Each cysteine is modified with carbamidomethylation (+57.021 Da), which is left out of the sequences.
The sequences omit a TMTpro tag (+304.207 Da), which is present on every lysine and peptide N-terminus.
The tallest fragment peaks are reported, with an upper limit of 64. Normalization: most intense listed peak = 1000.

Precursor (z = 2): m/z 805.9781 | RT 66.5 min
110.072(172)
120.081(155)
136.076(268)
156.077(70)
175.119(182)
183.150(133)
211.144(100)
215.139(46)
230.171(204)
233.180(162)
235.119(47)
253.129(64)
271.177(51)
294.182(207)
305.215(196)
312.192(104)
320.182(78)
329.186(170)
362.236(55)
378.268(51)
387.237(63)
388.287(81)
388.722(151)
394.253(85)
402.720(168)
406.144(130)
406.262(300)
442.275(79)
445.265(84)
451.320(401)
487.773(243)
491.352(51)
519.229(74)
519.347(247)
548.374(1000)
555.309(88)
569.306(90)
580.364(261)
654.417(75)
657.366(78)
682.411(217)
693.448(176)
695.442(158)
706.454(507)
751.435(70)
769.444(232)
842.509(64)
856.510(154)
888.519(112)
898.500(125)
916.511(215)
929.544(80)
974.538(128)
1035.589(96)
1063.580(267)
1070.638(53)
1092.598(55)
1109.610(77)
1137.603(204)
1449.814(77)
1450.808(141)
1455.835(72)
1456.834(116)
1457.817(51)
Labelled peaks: 451.320 = y1, 548.374 = y2, 695.442 = y3, 842.509 = y4, 929.544 = y5, 1092.598 = y6, 406.262 = b1, 519.347 = b2, 682.411 = b3, 769.444 = b4, 916.511 = b5, 1063.580 = b6, 751.435 = b4-H2O, 898.500 = b5-H2O, 378.268 = a1, 491.352 = a2, 654.417 = a3, 888.519 = a5, 1035.589 = a6, 120.081 = F immonium, 136.076 = Y immonium, 305.215 = whole tag
Call: TLYSFFPK
Est. probability: 0.99
Alternatives: none
PTMs: only the fixed ones
Error: +3.2 ppm
Share of listed intensity explained: 46%
Backbone bonds with an ion: 7 of 7
Species: Homo sapiens
Measured neutral mass: 1609.942 Da

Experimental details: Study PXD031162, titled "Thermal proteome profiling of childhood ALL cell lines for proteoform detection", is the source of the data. Organism of origin: Homo sapiens. The digesting enzyme was trypsin. The measurements used Q Exactive HF as the mass spectrometer and HCD for fragmentation.